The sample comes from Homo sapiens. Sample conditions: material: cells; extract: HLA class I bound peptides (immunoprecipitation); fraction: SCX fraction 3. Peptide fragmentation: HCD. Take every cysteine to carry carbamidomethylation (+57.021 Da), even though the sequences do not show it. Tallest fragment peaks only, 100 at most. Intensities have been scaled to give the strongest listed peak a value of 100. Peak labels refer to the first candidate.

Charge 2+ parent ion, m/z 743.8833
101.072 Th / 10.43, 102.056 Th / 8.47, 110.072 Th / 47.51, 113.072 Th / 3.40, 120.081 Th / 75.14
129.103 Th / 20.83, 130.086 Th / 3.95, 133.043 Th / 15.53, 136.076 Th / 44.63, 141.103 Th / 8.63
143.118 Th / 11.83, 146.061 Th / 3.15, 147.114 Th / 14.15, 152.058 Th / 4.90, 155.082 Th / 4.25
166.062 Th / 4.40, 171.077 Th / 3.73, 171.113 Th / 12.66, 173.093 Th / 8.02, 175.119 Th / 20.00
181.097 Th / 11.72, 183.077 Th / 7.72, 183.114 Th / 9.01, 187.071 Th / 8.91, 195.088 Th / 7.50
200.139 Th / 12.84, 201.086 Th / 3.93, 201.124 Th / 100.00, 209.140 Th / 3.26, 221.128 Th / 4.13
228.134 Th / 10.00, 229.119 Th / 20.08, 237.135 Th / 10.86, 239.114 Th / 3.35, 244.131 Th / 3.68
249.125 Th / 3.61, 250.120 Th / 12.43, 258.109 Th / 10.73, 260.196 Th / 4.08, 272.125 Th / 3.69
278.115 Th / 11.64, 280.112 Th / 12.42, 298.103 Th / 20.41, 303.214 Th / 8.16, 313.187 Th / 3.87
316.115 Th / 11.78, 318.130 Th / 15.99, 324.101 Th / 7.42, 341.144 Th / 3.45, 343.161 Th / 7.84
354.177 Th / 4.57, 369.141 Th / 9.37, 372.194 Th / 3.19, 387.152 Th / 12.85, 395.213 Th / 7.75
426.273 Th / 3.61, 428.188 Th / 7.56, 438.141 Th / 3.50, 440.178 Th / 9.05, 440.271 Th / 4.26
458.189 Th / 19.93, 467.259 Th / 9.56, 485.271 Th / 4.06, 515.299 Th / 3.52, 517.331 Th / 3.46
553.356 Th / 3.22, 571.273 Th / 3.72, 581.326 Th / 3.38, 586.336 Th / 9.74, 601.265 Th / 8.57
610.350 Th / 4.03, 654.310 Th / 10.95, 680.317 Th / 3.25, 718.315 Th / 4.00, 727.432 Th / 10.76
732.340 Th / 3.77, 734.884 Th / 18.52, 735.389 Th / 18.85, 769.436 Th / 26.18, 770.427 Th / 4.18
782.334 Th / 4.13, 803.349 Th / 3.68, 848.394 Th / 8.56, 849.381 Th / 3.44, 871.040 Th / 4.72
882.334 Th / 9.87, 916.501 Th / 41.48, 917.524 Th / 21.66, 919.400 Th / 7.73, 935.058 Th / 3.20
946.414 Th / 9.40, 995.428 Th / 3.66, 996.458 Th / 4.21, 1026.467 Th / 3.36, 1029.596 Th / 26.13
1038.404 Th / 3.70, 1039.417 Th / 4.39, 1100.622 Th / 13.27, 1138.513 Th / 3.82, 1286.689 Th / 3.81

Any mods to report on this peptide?
No, there is none to report.

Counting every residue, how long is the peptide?
Number of residues: 13.

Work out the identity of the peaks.
a1 (102.06), Imm-H (110.07), Imm-F (120.08), y1-H2O (129.10), y1-NH3 (130.09), y1 (147.11), a2 (173.09), b2-H2O (183.08), b2 (201.09), int. ADA (258.11), b3-H2O (298.10), y2 (303.21), b3 (316.12), b4-H2O (369.14), b4 (387.15), b5-H2O (440.18), y3 (440.27), b5 (458.19), y8²⁺ (515.30), y4 (553.36), b6 (571.27), y10²⁺ (586.34), parent-H2O²⁺ (734.88), parent-H2O²⁺+i (735.39), y6 (769.44), y7 (916.50), y8 (1029.60), y9 (1100.62), y11 (1286.69)

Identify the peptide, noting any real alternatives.
EADAALFSELHRK, 99%

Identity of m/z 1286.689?
m/z 1286.689: y11, the last 11 residues (DAALFSELHRK), charge 1+.

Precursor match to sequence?
The deviation from the calculated m/z of 743.8861 is -3.7 ppm.